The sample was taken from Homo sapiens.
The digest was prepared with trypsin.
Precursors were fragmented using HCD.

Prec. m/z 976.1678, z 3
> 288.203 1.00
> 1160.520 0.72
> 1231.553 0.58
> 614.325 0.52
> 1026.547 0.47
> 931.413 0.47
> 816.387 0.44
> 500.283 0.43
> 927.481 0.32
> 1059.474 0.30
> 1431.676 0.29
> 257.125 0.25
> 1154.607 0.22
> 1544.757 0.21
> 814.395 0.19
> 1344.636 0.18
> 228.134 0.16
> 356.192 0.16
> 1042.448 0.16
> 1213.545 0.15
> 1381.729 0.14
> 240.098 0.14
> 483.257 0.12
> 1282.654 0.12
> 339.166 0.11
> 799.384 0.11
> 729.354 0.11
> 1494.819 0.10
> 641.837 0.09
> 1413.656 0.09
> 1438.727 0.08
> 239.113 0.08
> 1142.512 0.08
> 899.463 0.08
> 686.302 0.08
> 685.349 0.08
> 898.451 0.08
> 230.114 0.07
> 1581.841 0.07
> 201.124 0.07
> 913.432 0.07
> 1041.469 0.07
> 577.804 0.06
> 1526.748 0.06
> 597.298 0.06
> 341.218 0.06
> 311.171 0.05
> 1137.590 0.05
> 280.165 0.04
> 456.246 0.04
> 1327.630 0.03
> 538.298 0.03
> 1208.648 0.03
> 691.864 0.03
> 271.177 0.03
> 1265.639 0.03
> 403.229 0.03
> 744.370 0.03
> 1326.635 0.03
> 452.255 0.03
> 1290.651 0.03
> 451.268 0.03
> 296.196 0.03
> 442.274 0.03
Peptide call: KPTETQELVQQVLSLATQDSDNPDLR picked at isotope +1
P(correct): 0.90
Alternatives: none
Monoisotopic mass: 2924.4727 Da | Matched intensity: 89% | Cleavages seen: 20 of 25 | Source protein: AP-1 complex subunit beta-1 (AP1B1, Q10567) | Position in protein: 495-520 | Neutral mass: 2925.482 Da (M+1 peak) | Order taken from the database: K1-E4, T5-Q6, L25-R26
Interpreted peaks: {"internal LS": 201.12, "internal VQ": 228.13, "internal TQ": 230.11, "internal QQ": 257.13, "y2-NH3": 271.18, "y2": 288.20, "internal LVQ": 341.22, "internal VQQ": 356.19, "y3": 403.23, "b4": 456.25, "y4-NH3": 483.26, "y4": 500.28, "b10++": 577.80, "y5-NH3": 597.30, "y5": 614.33, "b11++": 641.84, "b6": 685.35, "internal PTETQE": 686.30, "y6": 729.35, "b7": 814.40, "y7": 816.39, "b8": 927.48, "y8": 931.41, "b9": 1026.55, "y9-H2O": 1041.47, "y9-NH3": 1042.45, "y9": 1059.47, "b10-NH3": 1137.59, "y10-H2O": 1142.51, "b10": 1154.61, "y10": 1160.52, "y11-H2O": 1213.55, "y11": 1231.55, "b11-NH3": 1265.64, "b11": 1282.65, "y12-H2O": 1326.64, "y12-H2O iso1": 1327.63, "y12": 1344.64, "b12": 1381.73, "y13-H2O": 1413.66, "y13": 1431.68, "b13": 1494.82, "y14-H2O": 1526.75, "y14": 1544.76, "b14": 1581.84}